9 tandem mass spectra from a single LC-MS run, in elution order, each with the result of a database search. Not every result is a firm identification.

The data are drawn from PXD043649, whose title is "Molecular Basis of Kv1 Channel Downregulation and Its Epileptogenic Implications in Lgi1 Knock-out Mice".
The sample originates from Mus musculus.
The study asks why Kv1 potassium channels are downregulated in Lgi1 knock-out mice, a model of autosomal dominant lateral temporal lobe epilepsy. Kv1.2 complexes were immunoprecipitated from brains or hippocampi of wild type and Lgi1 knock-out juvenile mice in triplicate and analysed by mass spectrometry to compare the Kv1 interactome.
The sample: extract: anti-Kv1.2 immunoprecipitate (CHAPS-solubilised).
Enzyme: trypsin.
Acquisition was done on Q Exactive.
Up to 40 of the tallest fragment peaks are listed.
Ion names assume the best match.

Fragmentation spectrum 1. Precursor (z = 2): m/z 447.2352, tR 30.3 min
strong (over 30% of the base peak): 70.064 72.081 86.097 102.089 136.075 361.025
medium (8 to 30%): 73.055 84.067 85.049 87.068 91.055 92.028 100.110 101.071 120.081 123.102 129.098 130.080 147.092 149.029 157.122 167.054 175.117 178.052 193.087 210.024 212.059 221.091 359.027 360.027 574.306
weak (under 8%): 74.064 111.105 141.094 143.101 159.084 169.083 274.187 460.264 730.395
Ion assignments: 175.117: y1, 274.187: y2, 460.264: y3, 574.306: y4, 730.395: y6, 221.091: b2, 72.081: Imm-V, 136.075: Imm-Y
Peptide matches:
1) YGVNWVR: 90%

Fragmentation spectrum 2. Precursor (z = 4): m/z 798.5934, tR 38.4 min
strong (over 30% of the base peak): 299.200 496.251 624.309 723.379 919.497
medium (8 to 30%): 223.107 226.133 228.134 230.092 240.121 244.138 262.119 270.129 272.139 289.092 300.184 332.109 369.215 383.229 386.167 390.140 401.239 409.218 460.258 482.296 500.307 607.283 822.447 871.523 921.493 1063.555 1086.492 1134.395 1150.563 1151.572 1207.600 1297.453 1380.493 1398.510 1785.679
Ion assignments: 409.218: y3, 496.251: y4, 624.309: y5, 723.379: y6, 822.447: y7, 919.497: y8, 460.258: y8++, 1063.555: y10, 1207.600: y12, 332.109: b3, 1134.395: b9, 1297.453: b10, 1398.510: b11, 1785.679: b14, 244.138: y2-H2O, 607.283: y5-NH3, 1380.493: b11-H2O, 228.134: int. QV, 383.229: int. SPVV
Peptide matches:
1) SDEYNSHDE(cam)YTC(cam)QVAQGSGSPVVQSFSR: 25%
2) SDEYNSH(cam)DEYTC(cam)QVAQGSGSPVVQSFSR: 25%
3) SDEYNSHD(cam)EYTC(cam)QVAQGSGSPVVQSFSR: 20%
The peaks do not settle the modification site.

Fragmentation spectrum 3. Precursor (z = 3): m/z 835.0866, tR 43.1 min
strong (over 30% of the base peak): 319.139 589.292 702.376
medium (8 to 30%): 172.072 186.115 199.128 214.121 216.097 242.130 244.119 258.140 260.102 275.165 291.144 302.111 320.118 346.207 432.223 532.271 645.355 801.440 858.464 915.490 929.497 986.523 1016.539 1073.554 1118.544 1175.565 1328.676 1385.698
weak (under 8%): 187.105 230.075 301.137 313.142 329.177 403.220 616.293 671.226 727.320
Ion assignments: 346.207: y3, 532.271: y4, 589.292: y5, 702.376: y6, 801.440: y7, 915.490: y8, 986.523: y9, 1073.554: y10, 1385.698: y13, 172.072: b2, 319.139: b3, 432.223: b4, 1118.544: b10, 302.111: b3-NH3, 291.144: a3, 216.097: int. QS
Peptide matches:
1) NGFIQSLKDDPSQSANVLGE(cam)AQK: 85%

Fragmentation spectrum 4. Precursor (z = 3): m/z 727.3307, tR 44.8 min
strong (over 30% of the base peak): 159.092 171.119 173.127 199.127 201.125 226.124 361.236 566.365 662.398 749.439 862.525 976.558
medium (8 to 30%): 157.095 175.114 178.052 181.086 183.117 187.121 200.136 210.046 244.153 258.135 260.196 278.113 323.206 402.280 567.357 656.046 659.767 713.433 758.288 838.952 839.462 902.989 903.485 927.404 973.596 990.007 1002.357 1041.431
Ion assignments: 260.196: y2, 361.236: y3, 662.398: y6, 749.439: y7, 862.525: y8, 976.558: y9, 927.404: y16++
Peptide matches:
1) TPQNSDDC(cam)TYNLSSTLTLK with a sodium ion in place of a proton (+21.982 Da) (unlocalised): 40%

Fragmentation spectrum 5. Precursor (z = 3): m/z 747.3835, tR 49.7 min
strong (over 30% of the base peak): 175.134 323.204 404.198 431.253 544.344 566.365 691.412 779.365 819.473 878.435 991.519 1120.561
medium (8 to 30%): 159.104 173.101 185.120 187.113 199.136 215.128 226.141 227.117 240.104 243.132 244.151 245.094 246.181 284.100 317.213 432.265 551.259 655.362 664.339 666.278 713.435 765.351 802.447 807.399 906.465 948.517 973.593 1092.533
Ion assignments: 317.213: y3, 819.473: y7, 991.519: y9, 779.365: b7, 878.435: b8, 802.447: y7-NH3
Peptide matches:
1) NKDGHINVQELGDVM(ox)KQLGK at M+1: 30%
2) NKDGHINVQ(deam)ELGDVM(ox)KQLGK: 25%
A deamidated peptide is hard to tell from a heavier isotope of the unmodified one.

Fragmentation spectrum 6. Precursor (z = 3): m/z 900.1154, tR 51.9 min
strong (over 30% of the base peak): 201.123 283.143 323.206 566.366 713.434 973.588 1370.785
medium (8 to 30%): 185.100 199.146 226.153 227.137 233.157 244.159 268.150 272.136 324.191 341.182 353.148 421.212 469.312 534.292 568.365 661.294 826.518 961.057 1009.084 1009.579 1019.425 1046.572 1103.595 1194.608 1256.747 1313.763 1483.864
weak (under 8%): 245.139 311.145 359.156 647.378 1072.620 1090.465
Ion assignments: nothing assigned
Peptide matches: unidentified

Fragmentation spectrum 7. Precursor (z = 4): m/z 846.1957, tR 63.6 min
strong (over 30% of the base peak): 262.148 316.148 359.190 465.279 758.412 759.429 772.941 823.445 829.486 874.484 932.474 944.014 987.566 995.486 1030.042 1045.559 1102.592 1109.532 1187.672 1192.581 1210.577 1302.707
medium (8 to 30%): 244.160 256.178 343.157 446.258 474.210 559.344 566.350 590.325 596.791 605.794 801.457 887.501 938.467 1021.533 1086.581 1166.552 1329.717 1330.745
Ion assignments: 262.148: y2, 590.325: y5, 758.412: y7, 932.474: y9, 1045.559: y10, 465.279: b4, 823.445: b7, 1021.533: y18-H2O++, 596.791: b11-NH3++, 343.157: int. LDN
Peptide matches:
1) IITHPNFNGNTLDNDIMLIK(lac)LSSPATLNSR: 40%

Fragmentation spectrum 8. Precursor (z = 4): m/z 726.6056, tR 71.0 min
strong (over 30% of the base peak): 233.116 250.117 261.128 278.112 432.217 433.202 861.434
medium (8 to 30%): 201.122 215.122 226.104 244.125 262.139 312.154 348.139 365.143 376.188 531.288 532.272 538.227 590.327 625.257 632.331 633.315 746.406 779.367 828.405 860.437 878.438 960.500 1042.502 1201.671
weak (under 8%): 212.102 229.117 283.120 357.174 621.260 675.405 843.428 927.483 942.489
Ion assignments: 262.139: y2, 376.188: y3, 433.202: y4, 532.272: y5, 633.315: y6, 746.406: y7, 861.434: y8, 960.500: y9, 278.112: b2, 365.143: b3, 625.257: b5, 843.428: y8-H2O, 942.489: y9-H2O, 250.117: a2, 201.122: int. TV, 229.117: int. ID, 357.174: int. DQI, 538.227: int. PYYN
Peptide matches:
1) NYSPYYNTIDDLKDQIVDLTVGNN(deam)K: 70%
2) NYSPYYNTIDDLKDQIVDLTVGN(deam)NK: 15%
The peaks do not settle the modification site.

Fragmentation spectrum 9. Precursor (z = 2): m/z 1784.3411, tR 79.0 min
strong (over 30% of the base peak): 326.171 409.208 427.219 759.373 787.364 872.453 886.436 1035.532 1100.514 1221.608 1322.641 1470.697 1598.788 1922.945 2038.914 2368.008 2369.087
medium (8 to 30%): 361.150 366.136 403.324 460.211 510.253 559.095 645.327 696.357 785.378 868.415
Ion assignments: 645.327: y5, 759.373: y6, 872.453: y7, 1035.532: y8, 1221.608: y9, 1322.641: y10, 1922.945: y15, 427.219: b4, 787.364: b7, 886.436: b8, 1100.514: b10, 409.208: b4-H2O, 510.253: b5-H2O, 868.415: b8-H2O, 326.171: int. PEV
Peptide matches:
1) TPEVTC(cam)VVVDVSQDDPEVQFTWYINNEQVR at M+1: 50%
2) TPEVTC(cam)VVVDVSQ(deam)DDPEVQFTWYINNEQVR: 35%